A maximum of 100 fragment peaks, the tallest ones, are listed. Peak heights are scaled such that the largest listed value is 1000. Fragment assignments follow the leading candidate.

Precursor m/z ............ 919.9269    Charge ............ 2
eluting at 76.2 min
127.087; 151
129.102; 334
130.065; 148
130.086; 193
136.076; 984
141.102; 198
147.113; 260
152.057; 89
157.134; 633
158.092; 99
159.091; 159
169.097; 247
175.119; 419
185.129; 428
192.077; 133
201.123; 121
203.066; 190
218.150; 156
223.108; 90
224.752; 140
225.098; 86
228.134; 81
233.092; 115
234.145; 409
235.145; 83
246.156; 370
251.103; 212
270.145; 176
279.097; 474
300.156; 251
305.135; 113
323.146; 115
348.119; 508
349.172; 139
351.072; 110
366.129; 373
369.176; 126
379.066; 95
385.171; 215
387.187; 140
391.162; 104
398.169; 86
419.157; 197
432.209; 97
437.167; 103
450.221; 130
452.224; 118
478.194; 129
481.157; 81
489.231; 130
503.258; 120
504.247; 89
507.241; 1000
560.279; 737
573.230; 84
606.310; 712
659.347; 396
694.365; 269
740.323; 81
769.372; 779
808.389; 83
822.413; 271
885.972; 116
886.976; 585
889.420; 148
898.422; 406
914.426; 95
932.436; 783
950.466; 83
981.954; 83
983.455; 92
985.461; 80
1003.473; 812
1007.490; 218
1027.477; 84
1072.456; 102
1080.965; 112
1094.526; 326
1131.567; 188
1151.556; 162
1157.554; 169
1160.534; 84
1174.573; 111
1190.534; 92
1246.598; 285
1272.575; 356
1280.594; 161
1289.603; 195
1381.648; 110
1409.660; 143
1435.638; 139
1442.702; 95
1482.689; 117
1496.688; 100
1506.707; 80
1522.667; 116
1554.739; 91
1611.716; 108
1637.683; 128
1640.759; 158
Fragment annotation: 147.113 is y1 +K | 234.145 is y2 +S | 349.172 is y3 +D | 450.221 is y4 +T | 507.241 is y5 +G | 606.310 is y6 +V | 769.372 is y7 +Y | 932.436 is y8 +Y | 1003.473 is y9 +A | 1174.573 is y10 +K[Carbamyl] | 1289.603 is y11 +D | 185.129 is b2 +AL | 300.156 is b3 +D | 387.187 is b4 +S | 129.102 is y1-H2O | 130.086 is y1-NH3 | 432.209 is y4-H2O | 489.231 is y5-H2O | 914.426 is y8-H2O | 985.461 is y9-H2O | 1157.554 is y10-NH3 | 1272.575 is y11-NH3 | 1435.638 is y12-NH3 | 1522.667 is y13-NH3 | 1637.683 is y14-NH3 | 369.176 is b4-H2O | 157.134 is a2 | 203.066 is internal-DS | 223.108 is internal-SY-CO | 233.092 is internal-SY-H2O | 251.103 is internal-SY | 279.097 is internal-YD | 348.119 is internal-DSY-H2O | 366.129 is internal-DSY | 398.169 is internal-AYY | 481.157 is internal-DSYD | 136.076 is imm Y
Candidate peptides:
#1 ALDSYDK[Carbamyl]AYYVGTDSK: 90%
Modifications: carbamylation on K7 | Formula: C81H119N19O30 | Calculated mass: 1837.8370 Da | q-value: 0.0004 | Precursor neutral mass: 1837.839 Da | Residues the ladder does not order: A1-L2

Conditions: Cleavage enzyme: trypsin. Data were collected with HCD fragmentation on Q Exactive HF.